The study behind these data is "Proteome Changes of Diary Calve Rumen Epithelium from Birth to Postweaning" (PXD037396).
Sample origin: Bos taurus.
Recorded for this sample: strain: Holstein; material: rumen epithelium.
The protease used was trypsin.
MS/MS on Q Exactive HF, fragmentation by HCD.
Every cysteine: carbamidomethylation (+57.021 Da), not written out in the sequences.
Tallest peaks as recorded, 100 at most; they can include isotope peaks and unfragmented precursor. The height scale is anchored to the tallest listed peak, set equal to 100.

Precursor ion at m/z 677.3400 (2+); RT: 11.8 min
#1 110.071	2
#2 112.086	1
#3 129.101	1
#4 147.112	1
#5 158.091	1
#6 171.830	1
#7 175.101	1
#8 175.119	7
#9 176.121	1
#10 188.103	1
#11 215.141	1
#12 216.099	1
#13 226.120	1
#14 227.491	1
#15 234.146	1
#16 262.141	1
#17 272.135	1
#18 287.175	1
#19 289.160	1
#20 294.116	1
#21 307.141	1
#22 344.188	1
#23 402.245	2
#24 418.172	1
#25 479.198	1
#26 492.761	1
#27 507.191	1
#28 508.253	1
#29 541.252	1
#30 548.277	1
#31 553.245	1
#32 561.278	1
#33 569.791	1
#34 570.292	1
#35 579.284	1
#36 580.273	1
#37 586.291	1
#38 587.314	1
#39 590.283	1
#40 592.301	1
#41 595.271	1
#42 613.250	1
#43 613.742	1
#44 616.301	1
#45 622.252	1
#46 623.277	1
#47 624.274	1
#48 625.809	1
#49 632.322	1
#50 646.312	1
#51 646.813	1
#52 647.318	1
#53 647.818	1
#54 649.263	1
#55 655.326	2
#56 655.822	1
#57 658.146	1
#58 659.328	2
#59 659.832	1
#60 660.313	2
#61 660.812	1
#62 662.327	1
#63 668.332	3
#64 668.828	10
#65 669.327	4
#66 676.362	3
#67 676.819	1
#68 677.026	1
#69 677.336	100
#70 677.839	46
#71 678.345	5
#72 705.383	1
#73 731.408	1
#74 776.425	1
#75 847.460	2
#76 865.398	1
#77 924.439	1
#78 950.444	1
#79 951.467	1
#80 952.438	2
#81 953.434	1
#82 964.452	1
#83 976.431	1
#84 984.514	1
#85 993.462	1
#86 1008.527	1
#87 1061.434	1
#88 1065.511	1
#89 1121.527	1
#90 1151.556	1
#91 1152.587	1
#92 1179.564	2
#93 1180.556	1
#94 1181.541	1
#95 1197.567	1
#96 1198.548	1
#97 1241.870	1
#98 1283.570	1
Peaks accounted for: Imm-R-NH3 at 112.086; y1-NH3 at 158.091; y1 at 175.119; y1 iso1 at 176.121; a2 at 188.103; b2 at 216.099; y2-NH3 at 272.135; y2 at 289.160; b3 at 344.188; y3 at 402.245; y9-NH3++ at 561.278; y9++ at 569.791; y9++ iso1 at 570.292; b10++ at 590.283; b5 at 623.277; b5 iso1 at 624.274; parent-H2O++ at 668.332; parent-NH3++ at 668.828; parent-NH3++ iso1 at 669.327; parent++ at 677.336; parent++ iso1 at 677.839; parent++ iso2 at 678.345; y6 at 731.408; y7-NH3 at 865.398; a8 at 924.439; b8 at 952.438; b8 iso1 at 953.434; y8-NH3 at 993.462; b9 at 1065.511; b10 at 1179.564
Interpretation: NTKQEISEINR + a sodium ion in place of a proton (+21.982 Da) (site open), 90%
Observed mass: 1352.665 Da